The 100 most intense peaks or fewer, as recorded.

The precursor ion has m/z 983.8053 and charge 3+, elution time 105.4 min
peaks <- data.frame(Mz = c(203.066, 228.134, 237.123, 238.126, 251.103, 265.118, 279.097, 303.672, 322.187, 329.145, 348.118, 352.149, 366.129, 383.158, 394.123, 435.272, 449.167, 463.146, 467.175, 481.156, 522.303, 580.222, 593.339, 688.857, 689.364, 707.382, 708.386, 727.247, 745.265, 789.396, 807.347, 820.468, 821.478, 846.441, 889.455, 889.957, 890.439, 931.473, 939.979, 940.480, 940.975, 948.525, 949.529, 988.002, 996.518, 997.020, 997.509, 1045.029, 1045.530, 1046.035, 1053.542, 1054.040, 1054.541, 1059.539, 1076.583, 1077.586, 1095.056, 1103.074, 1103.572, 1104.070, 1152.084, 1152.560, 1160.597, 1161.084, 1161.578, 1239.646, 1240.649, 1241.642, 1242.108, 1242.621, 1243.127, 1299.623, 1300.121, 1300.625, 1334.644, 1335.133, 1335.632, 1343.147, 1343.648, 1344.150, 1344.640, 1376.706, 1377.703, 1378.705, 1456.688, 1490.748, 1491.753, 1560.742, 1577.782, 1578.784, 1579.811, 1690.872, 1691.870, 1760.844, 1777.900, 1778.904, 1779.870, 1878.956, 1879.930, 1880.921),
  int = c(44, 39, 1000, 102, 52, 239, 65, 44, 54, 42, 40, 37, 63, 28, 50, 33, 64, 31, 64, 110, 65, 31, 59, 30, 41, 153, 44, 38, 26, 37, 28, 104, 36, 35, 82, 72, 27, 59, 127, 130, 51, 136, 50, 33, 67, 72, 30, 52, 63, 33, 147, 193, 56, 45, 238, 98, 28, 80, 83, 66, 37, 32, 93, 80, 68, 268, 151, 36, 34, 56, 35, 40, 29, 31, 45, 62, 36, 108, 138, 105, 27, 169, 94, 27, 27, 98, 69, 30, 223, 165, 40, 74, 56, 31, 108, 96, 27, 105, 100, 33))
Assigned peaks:
322.187 → y2
435.272 → y3
522.303 → y4
593.339 → y5
707.382 → y6
820.468 → y7
948.525 → y8
1076.583 → y9
1239.646 → y10
1376.706 → y11
688.857 → y11++
1490.748 → y12
1577.782 → y13
789.396 → y13++
1690.872 → y14
1777.900 → y15
889.455 → y15++
1878.956 → y16
939.979 → y16++
996.518 → y17++
1053.542 → y18++
1103.074 → y19++
1160.597 → y20++
1242.108 → y21++
1299.623 → y22++
1343.147 → y23++
265.118 → b2
352.149 → b3
467.175 → b4
745.265 → b6
689.364 → y6-H2O
1560.742 → y13-NH3
931.473 → y16-NH3++
988.002 → y17-NH3++
1045.029 → y18-NH3++
1152.084 → y20-NH3++
1334.644 → y23-NH3++
449.167 → b4-H2O
727.247 → b6-H2O
237.123 → a2
203.066 → internal SD
228.134 → internal NL
251.103 → internal YS
279.097 → internal DY
329.145 → internal DVN
348.118 → internal YSD-H2O
366.129 → internal YSD
394.123 → internal DYD
481.156 → internal SDYD
238.126 → a2 iso1
708.386 → y6 iso1
821.478 → y7 iso1
889.957 → y15++ iso1
940.480 → y16++ iso1
940.975 → y16++ iso2
949.529 → y8 iso1
997.020 → y17++ iso1
1045.530 → y18-NH3++ iso1
1046.035 → y18-NH3++ iso2
1054.040 → y18++ iso1
1054.541 → y18++ iso2
1077.586 → y9 iso1
1103.572 → y19++ iso1
1104.070 → y19++ iso2
1240.649 → y10 iso1
1241.642 → y10 iso2
1300.121 → y22++ iso1
1300.625 → y22++ iso2
1343.648 → y23++ iso1
1344.150 → y23++ iso2
1377.703 → y11 iso1
1378.705 → y11 iso2
1491.753 → y12 iso1
1578.784 → y13 iso1
1691.870 → y14 iso1
1778.904 → y15 iso1
Shortlist:
* TYSDYDVNLTSLSNHYQQLNASIFR - 99%
Modifications: none
Elemental formula: C130H193N35O44
Matched intensity: 88%
Cleavages seen: 22 of 24
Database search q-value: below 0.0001

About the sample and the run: The sample is from Streptococcus mutans serotype C. Recorded for this sample: material: cytoplasmic membrane; medium: Terleckyj defined medium; genotype: wild type. Peptides were produced with trypsin as the protease. Spectrometer: Q Exactive HF.